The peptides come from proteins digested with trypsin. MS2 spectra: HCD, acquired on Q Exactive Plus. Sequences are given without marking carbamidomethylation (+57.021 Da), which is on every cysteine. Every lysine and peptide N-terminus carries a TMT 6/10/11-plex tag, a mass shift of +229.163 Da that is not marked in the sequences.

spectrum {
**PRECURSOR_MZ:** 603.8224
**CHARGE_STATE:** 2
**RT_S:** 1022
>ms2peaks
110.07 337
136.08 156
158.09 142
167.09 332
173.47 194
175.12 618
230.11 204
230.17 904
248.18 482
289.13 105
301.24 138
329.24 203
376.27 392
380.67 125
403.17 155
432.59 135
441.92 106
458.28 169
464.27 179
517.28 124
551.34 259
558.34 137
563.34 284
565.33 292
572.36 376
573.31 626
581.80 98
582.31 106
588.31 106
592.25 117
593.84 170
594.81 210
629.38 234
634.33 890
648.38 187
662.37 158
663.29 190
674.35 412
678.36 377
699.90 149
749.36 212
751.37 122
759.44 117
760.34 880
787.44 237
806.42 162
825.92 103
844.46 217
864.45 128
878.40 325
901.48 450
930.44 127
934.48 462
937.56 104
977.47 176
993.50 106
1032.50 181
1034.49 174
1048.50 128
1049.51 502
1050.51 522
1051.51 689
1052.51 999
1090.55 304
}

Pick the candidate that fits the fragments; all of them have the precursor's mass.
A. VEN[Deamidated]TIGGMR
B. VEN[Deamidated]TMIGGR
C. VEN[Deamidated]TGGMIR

A = VEN[Deamidated]TIGGMR.

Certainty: secure
Assignments: 175.12 = y1, 634.33 = y6, 749.36 = y7, 878.40 = y8, 329.24 = b1, 458.28 = b2, 573.31 = b3, 674.35 = b4, 787.44 = b5, 844.46 = b6, 901.48 = b7, 158.09 = y1-NH3, 289.13 = y2-NH3, 403.17 = y4-NH3, 301.24 = a1, 759.44 = a5, 594.81 = parent-H2O 2+, 230.17 = cleaved tag